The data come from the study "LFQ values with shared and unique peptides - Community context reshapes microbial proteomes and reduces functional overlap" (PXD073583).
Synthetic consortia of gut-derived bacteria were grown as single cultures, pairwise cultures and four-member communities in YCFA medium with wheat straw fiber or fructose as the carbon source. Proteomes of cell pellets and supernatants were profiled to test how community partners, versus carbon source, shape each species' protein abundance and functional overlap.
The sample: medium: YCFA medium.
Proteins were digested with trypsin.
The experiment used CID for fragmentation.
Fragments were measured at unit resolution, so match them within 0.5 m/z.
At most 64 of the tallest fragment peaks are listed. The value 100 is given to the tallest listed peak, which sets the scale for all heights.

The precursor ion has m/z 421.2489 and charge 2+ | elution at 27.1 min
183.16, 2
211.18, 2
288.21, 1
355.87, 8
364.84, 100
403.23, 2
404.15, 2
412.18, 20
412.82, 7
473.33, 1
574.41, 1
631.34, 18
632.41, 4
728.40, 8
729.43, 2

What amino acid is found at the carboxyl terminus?
R, arginine.

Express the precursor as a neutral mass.
The m/z less the proton mass (1.00728), all multiplied by 2, is 840.483 Da.

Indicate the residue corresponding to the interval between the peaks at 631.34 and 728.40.
The gap is 97.06, which matches proline (P), residue mass 97.05.

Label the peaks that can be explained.
288.21 y2 | 473.33 y4 | 631.34 y6 | 728.40 y7 | 364.84 y7^2 | 211.18 b2 | 355.87 y7-18^2 | 183.16 a2 | 412.18 prec-18^2 | 632.41 y6+i | 729.43 y7+i

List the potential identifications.
IPGTNALR [high]

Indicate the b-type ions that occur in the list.
b2.